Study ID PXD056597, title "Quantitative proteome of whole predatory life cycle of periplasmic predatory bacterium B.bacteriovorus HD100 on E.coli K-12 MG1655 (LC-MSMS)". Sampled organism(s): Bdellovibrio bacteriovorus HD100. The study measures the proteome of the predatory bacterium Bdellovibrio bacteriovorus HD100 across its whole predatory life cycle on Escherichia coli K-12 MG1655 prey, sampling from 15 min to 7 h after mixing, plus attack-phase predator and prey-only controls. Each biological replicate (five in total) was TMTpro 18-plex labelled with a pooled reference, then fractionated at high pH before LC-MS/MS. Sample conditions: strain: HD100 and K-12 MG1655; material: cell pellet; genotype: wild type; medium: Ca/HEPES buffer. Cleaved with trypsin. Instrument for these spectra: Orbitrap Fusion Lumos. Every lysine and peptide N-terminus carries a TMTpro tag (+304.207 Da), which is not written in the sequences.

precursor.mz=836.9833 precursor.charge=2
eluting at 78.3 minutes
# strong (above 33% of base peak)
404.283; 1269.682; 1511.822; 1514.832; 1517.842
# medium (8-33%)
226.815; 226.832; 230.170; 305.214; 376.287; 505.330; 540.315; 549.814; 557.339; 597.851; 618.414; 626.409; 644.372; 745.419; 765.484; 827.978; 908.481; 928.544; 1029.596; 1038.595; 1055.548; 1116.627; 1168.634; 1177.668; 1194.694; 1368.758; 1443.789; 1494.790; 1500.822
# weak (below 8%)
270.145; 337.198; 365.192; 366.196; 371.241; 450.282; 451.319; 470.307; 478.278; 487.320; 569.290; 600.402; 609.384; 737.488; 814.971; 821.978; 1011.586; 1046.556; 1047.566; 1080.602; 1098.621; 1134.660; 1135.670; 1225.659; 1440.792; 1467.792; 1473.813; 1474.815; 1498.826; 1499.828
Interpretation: VTIFYTSPTAIR [0.99]
Modifications: only the fixed ones
Formula: C72[13C]7H126N16[15N]2O21
Calculated monoisotopic mass: 1671.9520 Da
Mass error: -0.0 ppm
Cleavages seen: 7 of 11
Protein: Acetyl-coenzyme A synthetase (acsA, Q6MNF1)
Protein's organism: Bdellovibrio bacteriovorus
Measured neutral mass: 1671.952 Da
Ion assignments: y5 (557.34), y6 (644.37), y7 (745.42), y8 (908.48), y9 (1055.55), y10 (1168.63), y11 (1269.68), b1 (404.28), b2 (505.33), b3 (618.41), b4 (765.48), b5 (928.54), b6 (1029.60), b7 (1116.63), y5-NH3 (540.32), b2-H2O (487.32), b3-H2O (600.40), b6-H2O (1011.59), b7-H2O (1098.62), a1 (376.29), a4 (737.49), precursor-H2O^2+ (827.98), internal-PTA (270.15), whole tag (305.21)